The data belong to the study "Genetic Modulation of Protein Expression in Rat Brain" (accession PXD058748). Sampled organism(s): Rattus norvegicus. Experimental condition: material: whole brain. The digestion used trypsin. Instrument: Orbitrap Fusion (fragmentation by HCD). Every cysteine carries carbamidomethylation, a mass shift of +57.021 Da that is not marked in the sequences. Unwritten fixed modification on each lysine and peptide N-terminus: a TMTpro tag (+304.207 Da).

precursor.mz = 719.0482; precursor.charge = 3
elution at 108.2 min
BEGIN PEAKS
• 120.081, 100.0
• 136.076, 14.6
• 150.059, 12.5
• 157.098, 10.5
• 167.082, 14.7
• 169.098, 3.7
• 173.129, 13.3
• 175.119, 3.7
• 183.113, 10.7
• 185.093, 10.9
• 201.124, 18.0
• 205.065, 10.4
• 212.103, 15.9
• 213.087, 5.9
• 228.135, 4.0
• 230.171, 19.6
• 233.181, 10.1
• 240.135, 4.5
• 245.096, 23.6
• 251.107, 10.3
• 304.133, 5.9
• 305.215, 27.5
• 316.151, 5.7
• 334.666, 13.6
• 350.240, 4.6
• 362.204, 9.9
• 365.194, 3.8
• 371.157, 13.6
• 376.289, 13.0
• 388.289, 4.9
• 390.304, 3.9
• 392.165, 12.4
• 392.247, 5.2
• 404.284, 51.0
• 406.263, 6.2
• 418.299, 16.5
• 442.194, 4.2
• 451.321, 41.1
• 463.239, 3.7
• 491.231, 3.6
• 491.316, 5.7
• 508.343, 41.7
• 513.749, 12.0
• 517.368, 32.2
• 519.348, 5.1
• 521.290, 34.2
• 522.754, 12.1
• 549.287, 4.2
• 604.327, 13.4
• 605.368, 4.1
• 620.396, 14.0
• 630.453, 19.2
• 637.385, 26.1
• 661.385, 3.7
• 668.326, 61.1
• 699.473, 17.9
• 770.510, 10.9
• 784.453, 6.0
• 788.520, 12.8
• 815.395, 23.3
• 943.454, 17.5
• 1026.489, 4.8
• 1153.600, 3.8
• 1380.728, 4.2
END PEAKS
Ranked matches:
* TDM(ox)FQTVDLFEGK, probability 99%
Modifications: oxidation on M3
Chemical formula: C84[13C]14H153N17[15N]4O30S
Calculated mass: 2154.1164 Da
Explained intensity: 43%
Backbone bonds with an ion: 9 of 12
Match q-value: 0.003
Stretches of unproven order: T6-L9
Peak assignments:
mz,ion
120.081,F immonium
668.326,b3
508.343,y2
451.321,y1
521.290,b2
305.215,whole tag
637.385,y3
815.395,b4
943.454,b5
604.327,b3-CH4SO
406.263,b1
784.453,y4
491.316,y2-NH3
316.151,internal-TVD
1026.489,b6-H2O